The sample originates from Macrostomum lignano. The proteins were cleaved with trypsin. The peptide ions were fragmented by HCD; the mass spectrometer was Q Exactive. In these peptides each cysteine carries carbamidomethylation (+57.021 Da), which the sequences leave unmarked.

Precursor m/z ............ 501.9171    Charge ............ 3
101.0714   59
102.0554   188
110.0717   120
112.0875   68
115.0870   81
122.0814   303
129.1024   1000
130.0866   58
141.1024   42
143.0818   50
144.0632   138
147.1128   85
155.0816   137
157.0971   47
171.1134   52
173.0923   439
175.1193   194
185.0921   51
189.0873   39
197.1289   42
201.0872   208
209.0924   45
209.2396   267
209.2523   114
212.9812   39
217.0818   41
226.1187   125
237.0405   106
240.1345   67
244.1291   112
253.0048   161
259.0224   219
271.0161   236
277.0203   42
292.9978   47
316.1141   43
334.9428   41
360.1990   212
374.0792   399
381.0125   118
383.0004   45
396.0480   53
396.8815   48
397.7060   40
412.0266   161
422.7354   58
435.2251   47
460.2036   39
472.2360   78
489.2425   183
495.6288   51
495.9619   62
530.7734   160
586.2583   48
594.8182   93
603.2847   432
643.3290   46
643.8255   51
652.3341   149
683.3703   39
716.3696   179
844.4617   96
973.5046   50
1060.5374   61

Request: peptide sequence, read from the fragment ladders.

The precursor appears at m/z 501.9171 with charge 3+; its neutral mass is 1502.729 Da.

y ladder as read from the C-terminus, with water plus a proton (19.018) as the base:
y1 175.1193: +156.1015 = R
y3 360.1990: +185.0797 = maybe A + N, or G + Q; order not shown
y4 489.2425: +129.0435 = E
y5 603.2847: +114.0422 = N
y6 716.3696: +113.0849 = L/I
y7 844.4617: +128.0921 = K
y8 973.5046: +129.0429 = E
y9 1060.5374: +87.0328 = S
Intact peptide (MH+) less the final y ion: 443.20 = a gap (residues unknown)

b series (read from the N-terminus; start 1.007, a proton):
b2 201.0872: +200.0799 = maybe A + E; order not shown
b3 316.1141: +115.0269 = D

Between the cleavages of b 316.1141 and y 1060.5374, by the precursor mass: 128.09 = K

Putting the steps together: {200.0799}DKSEKLNE{185.0797}R. This is not a full sequence. Read L as L or I.

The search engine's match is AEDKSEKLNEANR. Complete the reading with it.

The gap of 200.0799 is AE, calculated 200.080.
The gap of 185.0797 is AN, calculated 185.080.
Total: 1502.732 Da calculated, 1502.729 Da from the precursor.

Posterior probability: 99%
Assigned peaks: Imm-E (102.0554), Imm-R-NH3 (112.0875), a2 (173.0923), y1 (175.1193), b2 (201.0872), b3 (316.1141), y3 (360.1990), y10^3 (396.8815), y7^2 (422.7354), y11^3 (435.2251), int(EDKS) (460.2036), y4 (489.2425), y9^2 (530.7734), y5-NH3 (586.2583), y10^2 (594.8182), y5 (603.2847), y11-H2O^2 (643.3290), y11-NH3^2 (643.8255), y11^2 (652.3341), y6 (716.3696), y7 (844.4617), y8 (973.5046), y9 (1060.5374)